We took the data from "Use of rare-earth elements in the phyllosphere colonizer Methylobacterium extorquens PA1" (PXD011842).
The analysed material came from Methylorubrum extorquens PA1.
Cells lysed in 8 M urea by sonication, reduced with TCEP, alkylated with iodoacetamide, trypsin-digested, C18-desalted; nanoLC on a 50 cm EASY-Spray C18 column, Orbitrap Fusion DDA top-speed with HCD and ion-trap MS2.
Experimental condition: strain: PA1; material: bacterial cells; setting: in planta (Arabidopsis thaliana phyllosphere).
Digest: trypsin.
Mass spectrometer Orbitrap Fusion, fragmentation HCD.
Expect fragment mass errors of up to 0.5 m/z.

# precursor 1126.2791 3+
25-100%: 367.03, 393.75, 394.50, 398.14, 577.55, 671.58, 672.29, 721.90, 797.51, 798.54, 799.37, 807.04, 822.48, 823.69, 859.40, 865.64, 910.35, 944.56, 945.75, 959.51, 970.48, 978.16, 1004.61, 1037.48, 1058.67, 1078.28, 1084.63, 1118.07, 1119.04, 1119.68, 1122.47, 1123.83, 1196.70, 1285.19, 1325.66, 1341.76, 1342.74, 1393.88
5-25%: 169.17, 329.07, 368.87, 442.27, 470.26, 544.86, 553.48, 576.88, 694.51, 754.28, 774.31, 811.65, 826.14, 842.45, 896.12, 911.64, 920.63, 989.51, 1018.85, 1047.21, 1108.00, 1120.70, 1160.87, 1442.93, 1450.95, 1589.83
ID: AEGVLQIVTREPVGPVAAFTPWNFPINQAVR (0.90)
Mods: none
Error: +1.9 ppm
Bonds covered: 12 of 30
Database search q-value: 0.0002
Precursor neutral mass: 3375.815 Da
Order not fixed by the main ion series: A1-L5, Q6-T9, R10-E11, P12-P15, P21-W22, P25-R31
Matched peaks: a5 442.27, b5 470.26, y11++ 671.58, b7-NH3 694.51, y12++ 721.90, b15++ 774.31, y7 797.51, y7 isotope 798.54, b16++ 823.69, b17++ 859.40, b9 911.64, y8 944.56, b20++ 1018.85, y9 1058.67, b11 1196.70, y11 1341.76, y11 isotope 1342.74, y12 1442.93, y13 1589.83